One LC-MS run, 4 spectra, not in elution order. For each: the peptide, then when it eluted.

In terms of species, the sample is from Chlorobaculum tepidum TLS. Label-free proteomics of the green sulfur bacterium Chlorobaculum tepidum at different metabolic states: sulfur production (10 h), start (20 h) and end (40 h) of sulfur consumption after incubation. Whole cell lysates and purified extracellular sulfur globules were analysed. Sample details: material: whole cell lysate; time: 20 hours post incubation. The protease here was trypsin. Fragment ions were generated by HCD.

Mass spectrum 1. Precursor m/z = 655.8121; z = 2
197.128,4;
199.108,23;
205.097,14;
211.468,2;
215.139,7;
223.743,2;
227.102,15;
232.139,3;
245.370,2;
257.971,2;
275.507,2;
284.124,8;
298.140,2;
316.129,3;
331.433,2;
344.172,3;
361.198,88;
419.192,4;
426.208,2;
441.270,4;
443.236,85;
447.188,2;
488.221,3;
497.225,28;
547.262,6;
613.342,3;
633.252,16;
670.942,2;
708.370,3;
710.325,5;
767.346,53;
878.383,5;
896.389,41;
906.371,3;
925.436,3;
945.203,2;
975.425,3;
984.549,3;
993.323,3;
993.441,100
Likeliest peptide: FGIPEGYADWR
Conf.: almost certain
Fragment annotation:
| m/z | ion |
|---|---|
| 199.108 | int PE-CO |
| 205.097 | b(2) |
| 227.102 | int PE |
| 284.124 | int PEG |
| 344.172 | y(2)-NH3 |
| 361.198 | y(2) |
| 447.188 | int PEGY |
| 488.221 | y(8)-H2O²⁺ |
| 497.225 | y(8)²⁺ |
| 547.262 | y(4) |
| 633.252 | int PEGYAD |
| 710.325 | y(5) |
| 767.346 | y(6) |
| 878.383 | y(7)-H2O |
| 896.389 | y(7) |
| 975.425 | y(8)-H2O |
| 993.441 | y(8) |
RT: 125.3 min

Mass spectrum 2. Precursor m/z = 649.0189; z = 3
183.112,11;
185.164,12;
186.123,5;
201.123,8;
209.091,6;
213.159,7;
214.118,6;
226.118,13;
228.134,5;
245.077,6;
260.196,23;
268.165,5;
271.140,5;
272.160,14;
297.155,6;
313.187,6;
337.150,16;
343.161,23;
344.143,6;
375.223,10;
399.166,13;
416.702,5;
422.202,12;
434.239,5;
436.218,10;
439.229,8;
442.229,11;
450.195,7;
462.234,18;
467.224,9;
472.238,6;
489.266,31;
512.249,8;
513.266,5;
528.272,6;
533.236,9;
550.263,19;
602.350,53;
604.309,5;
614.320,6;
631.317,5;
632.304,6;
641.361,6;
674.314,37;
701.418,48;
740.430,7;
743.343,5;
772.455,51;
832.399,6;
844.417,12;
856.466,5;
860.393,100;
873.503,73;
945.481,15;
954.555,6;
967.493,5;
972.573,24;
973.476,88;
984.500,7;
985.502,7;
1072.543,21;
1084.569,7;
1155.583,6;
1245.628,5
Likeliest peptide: KGEFPDWLVTAVINDLK
Conf.: almost certain
Fragment annotation:
| m/z | ion |
|---|---|
| 183.112 | int VT-H2O |
| 185.164 | int LV-CO |
| 186.123 | b(2) |
| 201.123 | int VT |
| 213.159 | int LV |
| 228.134 | int IN |
| 260.196 | y(2) |
| 271.140 | b(5)-H2O²⁺ |
| 272.160 | int VTA |
| 297.155 | b(3)-H2O |
| 343.161 | int IND |
| 375.223 | y(3) |
| 399.166 | int PDW |
| 434.239 | a(4) |
| 442.229 | int VIND |
| 462.234 | b(4) |
| 472.238 | y(4)-NH3 |
| 489.266 | y(4) |
| 512.249 | int PDWL |
| 602.350 | y(5) |
| 674.314 | b(6) |
| 701.418 | y(6) |
| 772.455 | y(7) |
| 832.399 | a(7) |
| 860.393 | b(7) |
| 873.503 | y(8) |
| 945.481 | a(8) |
| 954.555 | y(9)-H2O |
| 972.573 | y(9) |
| 973.476 | b(8) |
| 1072.543 | b(9) |
| 1155.583 | b(10)-H2O |
RT: 190.1 min

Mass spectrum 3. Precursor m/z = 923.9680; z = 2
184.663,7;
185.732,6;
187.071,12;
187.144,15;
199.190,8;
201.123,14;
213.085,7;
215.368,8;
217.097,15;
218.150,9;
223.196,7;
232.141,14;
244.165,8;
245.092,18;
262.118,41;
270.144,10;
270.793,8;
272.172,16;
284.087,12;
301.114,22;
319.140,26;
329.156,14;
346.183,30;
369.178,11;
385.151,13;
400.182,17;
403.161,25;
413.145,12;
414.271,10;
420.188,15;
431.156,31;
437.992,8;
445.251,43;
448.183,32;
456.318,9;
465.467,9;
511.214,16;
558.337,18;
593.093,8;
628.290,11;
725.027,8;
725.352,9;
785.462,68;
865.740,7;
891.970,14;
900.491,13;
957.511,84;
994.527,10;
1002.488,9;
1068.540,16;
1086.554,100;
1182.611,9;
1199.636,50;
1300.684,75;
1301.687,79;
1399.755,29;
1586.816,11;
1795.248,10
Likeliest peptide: FNGEVTIEGDNLIVNGR
Conf.: almost certain
Fragment annotation:
| m/z | ion |
|---|---|
| 187.071 | int GE |
| 201.123 | int VT |
| 232.141 | y(2) |
| 245.092 | b(2)-NH3 |
| 262.118 | b(2) |
| 301.114 | int NGE |
| 319.140 | b(3) |
| 329.156 | y(3)-NH3 |
| 346.183 | y(3) |
| 400.182 | int NGEV |
| 420.188 | a(4) |
| 431.156 | b(4)-NH3 |
| 445.251 | y(4) |
| 448.183 | b(4) |
| 558.337 | y(5) |
| 785.462 | y(7) |
| 900.491 | y(8) |
| 957.511 | y(9) |
| 1068.540 | y(10)-H2O |
| 1086.554 | y(10) |
| 1182.611 | y(11)-NH3 |
| 1199.636 | y(11) |
| 1300.684 | y(12) |
| 1301.687 | y(12)+i |
| 1399.755 | y(13) |
RT: 120.8 min

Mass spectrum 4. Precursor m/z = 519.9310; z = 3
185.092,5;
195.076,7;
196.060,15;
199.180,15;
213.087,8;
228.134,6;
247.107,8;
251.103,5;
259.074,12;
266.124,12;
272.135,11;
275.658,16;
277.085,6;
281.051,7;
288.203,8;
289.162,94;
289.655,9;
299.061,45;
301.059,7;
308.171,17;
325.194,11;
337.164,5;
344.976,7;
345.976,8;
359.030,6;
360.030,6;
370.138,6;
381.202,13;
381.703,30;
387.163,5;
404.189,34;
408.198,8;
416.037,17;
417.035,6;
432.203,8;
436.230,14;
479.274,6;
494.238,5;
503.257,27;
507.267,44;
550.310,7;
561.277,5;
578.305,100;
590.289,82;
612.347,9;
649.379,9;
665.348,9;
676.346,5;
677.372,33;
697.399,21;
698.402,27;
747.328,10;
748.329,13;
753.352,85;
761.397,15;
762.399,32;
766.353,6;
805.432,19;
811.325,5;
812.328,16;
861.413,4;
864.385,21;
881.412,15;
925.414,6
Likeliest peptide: AVHQAAVQYSVDNR
Conf.: almost certain
Fragment annotation:
| m/z | ion |
|---|---|
| 228.134 | int VQ |
| 251.103 | int YS |
| 266.124 | int HQ |
| 272.135 | y(2)-NH3 |
| 289.162 | y(2) |
| 289.655 | b(6)²⁺ |
| 308.171 | b(3) |
| 337.164 | int HQA |
| 387.163 | y(3)-NH3 |
| 404.189 | y(3) |
| 408.198 | int HQAA |
| 432.203 | y(7)-H2O²⁺ |
| 436.230 | b(4) |
| 479.274 | a(5) |
| 503.257 | y(4) |
| 507.267 | b(5) |
| 550.310 | a(6) |
| 561.277 | b(6)-NH3 |
| 578.305 | b(6) |
| 590.289 | y(5) |
| 649.379 | a(7) |
| 677.372 | b(7) |
| 753.352 | y(6) |
| 805.432 | b(8) |
| 864.385 | y(7)-NH3 |
| 881.412 | y(7) |
RT: 54.8 min